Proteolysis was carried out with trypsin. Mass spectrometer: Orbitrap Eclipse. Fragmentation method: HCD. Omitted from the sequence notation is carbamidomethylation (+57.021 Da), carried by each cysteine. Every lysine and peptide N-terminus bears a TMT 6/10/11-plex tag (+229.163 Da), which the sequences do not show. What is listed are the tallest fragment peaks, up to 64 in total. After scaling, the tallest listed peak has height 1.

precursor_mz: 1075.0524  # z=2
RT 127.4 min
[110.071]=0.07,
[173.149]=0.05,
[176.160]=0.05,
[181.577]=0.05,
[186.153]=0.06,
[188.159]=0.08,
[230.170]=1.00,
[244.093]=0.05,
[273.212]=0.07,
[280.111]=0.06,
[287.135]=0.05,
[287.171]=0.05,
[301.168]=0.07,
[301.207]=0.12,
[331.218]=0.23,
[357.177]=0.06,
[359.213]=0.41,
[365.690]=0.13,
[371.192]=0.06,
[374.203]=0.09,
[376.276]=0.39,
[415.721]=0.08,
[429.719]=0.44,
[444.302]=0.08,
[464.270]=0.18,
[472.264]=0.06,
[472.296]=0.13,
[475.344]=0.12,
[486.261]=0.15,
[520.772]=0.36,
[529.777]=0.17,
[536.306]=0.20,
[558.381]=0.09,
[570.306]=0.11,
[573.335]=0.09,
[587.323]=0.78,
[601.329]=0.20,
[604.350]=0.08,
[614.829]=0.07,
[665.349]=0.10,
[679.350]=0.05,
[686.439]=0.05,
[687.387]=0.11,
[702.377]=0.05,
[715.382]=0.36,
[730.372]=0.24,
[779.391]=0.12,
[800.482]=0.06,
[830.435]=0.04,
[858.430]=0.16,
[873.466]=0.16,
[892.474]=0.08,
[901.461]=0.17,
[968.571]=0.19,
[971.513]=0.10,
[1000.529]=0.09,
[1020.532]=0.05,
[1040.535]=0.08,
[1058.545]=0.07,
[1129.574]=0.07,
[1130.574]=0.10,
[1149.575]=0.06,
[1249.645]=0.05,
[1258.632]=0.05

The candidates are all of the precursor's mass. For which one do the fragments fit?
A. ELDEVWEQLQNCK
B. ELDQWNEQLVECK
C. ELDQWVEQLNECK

Which one? C, ELDQWVEQLNECK.

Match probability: 99%
Peaks accounted for: 230.170: tag ion; 331.218: a1; 357.177: internal-LDQ; 359.213: b1; 371.192: internal-EQL; 376.276: y1; 444.302: a2; 472.296: b2; 536.306: y2; 587.323: b3; 665.349: y3; 687.387: a4; 715.382: b4; 779.391: y4; 873.466: a5; 892.474: y5; 901.461: b5; 1000.529: b6; 1020.532: y6; 1129.574: b7; 1149.575: y7
Looks chimeric with: AYHEQLSVAEITNACFEPANQM(ox)VK (3+), giving 464.270: b2; 475.344: y2; 601.329: b3; 730.372: b4; 858.430: b5; 971.513: b6; 1058.545: b7